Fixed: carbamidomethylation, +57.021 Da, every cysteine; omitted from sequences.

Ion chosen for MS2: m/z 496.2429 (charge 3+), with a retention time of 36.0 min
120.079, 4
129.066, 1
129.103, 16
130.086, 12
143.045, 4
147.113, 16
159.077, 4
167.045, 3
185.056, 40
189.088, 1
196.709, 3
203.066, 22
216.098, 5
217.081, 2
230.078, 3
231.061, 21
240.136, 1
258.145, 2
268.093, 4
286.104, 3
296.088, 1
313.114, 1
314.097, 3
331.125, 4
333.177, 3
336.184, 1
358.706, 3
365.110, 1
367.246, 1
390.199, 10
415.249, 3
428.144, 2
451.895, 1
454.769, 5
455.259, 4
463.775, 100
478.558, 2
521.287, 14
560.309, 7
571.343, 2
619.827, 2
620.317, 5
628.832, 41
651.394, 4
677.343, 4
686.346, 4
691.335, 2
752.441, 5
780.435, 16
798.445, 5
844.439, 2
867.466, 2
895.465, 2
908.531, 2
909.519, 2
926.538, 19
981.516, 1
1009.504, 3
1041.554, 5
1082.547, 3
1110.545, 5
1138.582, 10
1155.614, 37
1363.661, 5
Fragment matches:
463.775: y9²⁺
628.832: y12²⁺
1155.614: y11
203.066: a2
231.061: b2
926.538: y9
129.103: y1-H2O
147.113: y1
521.287: y10²⁺
130.086: y1-NH3
390.199: y4
1138.582: y11-NH3
560.309: y6
454.769: y9-H2O²⁺
216.098: internal TN
620.317: y12-NH3²⁺
686.346: y13²⁺
331.125: internal DTN
455.259: y9-NH3²⁺
677.343: y13-H2O²⁺
333.177: y3
358.706: y7²⁺
230.078: internal ND
415.249: y8²⁺
314.097: b3-H2O
258.145: y2-H2O
428.144: b4-H2O
908.531: y9-H2O
217.081: internal DT
619.827: y12-H2O²⁺
909.519: y9-NH3
367.246: internal PLR
189.088: internal DT-CO
313.114: internal DTN-H2O
Likeliest peptide: DDTNDPLRGLGGEK (99%)
PTMs: none
Chemical formula: C60H99N19O25
Precursor error: +0.6 ppm
Share of listed intensity explained: 74%
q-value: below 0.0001
Organism: Sordaria macrospora
Order taken from the database: G9-L10, G12-E13

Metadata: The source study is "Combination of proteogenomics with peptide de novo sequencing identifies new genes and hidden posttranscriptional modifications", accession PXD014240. The specimen is from Sordaria macrospora. Recorded for this sample: strain: R19027 (wild type); genotype: wild type; genome: PRJNA391581; material: mycelium; time: 7 days; medium: BMM liquid medium; method: trypsin digestion, pH 8. Proteolysis: trypsin.